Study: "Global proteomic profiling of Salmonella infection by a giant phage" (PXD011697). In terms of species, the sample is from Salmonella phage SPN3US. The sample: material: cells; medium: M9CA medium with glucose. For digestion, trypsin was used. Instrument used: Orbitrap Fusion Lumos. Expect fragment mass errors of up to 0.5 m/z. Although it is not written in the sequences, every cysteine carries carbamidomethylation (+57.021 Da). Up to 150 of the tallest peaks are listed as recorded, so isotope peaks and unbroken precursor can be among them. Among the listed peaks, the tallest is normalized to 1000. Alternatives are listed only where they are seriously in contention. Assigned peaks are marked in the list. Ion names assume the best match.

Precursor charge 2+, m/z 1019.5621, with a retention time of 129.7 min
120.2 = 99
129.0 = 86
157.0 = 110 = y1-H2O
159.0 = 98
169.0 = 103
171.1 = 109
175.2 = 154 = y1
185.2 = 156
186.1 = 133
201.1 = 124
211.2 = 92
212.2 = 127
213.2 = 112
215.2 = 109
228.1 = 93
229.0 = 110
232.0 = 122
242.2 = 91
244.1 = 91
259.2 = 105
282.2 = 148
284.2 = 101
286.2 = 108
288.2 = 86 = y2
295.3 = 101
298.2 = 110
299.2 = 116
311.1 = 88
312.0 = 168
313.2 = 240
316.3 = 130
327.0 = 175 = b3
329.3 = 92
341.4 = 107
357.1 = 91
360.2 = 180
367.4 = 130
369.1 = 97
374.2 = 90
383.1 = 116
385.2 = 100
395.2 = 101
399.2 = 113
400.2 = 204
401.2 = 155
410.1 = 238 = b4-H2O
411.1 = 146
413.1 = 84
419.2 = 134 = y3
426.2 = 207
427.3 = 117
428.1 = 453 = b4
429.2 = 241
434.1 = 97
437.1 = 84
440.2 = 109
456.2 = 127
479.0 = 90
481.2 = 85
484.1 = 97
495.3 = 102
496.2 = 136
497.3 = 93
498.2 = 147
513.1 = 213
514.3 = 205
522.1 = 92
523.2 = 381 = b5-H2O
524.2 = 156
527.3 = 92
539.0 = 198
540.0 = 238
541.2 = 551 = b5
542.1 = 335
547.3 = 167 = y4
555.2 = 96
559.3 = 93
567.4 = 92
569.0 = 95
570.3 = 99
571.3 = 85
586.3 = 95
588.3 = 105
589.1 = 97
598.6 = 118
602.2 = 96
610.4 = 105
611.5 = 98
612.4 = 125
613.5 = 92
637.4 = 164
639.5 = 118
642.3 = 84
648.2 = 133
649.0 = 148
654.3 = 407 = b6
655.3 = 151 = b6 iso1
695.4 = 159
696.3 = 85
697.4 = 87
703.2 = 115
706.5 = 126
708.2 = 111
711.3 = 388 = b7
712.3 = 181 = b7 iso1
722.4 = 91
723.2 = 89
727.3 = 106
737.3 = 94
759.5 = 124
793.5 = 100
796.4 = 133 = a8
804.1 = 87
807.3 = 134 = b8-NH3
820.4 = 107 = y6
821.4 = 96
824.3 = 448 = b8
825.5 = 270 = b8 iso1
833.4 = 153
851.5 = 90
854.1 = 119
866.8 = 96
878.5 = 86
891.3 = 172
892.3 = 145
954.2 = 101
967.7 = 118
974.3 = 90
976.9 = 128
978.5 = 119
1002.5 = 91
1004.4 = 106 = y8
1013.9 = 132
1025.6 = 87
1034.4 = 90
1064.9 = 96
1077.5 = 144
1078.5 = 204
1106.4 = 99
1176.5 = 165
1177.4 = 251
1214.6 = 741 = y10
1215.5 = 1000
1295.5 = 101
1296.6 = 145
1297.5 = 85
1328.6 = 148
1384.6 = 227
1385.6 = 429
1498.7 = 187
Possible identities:
1) DPNTLIGLPLIALCQMLR 99%
Calculated mass: 2037.1115 Da | Precursor mass error: -0.9 ppm | Explained intensity: 24% | Cleavages seen: 12 of 17 | Measured neutral mass: 2037.110 Da | Residues the ladder does not order: D1-N3, P9-L10, I11-A12, L13-C14